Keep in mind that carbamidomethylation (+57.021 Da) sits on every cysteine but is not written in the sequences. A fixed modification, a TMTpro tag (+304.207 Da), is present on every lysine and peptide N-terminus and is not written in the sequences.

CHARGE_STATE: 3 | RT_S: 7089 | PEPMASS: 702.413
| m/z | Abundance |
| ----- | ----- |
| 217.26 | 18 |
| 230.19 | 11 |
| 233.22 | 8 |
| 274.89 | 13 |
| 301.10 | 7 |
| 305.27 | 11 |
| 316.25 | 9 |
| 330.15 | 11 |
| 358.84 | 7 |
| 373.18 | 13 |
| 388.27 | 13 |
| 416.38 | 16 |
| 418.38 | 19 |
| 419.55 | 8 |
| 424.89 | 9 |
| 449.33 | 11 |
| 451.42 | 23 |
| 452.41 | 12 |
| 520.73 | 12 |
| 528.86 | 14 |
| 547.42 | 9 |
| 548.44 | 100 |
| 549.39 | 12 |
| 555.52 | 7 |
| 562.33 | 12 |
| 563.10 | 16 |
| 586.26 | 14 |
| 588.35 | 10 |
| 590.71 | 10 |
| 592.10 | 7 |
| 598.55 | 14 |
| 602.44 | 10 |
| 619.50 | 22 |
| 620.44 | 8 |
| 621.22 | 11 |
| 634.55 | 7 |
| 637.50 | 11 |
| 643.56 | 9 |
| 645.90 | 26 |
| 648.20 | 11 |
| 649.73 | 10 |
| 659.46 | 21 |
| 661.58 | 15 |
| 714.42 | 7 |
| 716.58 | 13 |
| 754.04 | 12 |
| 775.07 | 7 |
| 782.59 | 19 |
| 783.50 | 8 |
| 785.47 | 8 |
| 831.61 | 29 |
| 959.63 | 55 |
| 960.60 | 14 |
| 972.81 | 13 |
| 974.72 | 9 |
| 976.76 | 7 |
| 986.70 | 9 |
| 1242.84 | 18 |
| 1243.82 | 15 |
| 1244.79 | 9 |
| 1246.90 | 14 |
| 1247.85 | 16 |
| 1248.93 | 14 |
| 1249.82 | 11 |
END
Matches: {"SGPLGDQPFAGLLPK": 0.99}
Modified residues: only the fixed ones
Formula: C85[13C]14H159N19[15N]4O26
Calculated monoisotopic mass: 2104.2178 Da
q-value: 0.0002
Source protein: Mitochondrial mRNA pseudouridine synthase RPUSD3 (RPUSD3, Q6P087)
Position in protein: 54-68
Taxon: Homo sapiens
Annotation:
451.42 → y1 +K
548.44 → y2 +P
274.89 → y2^2
661.58 → y3 +L
831.61 → y5 +GL
449.33 → b2 +SG
659.46 → b4 +PL
716.58 → b5 +G
358.84 → b5^2
959.63 → b7 +DQ
528.86 → b8^2 +P
602.44 → b9^2 +F
643.56 → y3-H2O
416.38 → y5^2 or b6^2
549.39 → y2 M+1
960.60 → b7 M+1

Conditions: Derived from Homo sapiens. The sample was digested using trypsin. Acquired on Orbitrap Eclipse with HCD. Expect fragment mass errors of up to 0.5 m/z.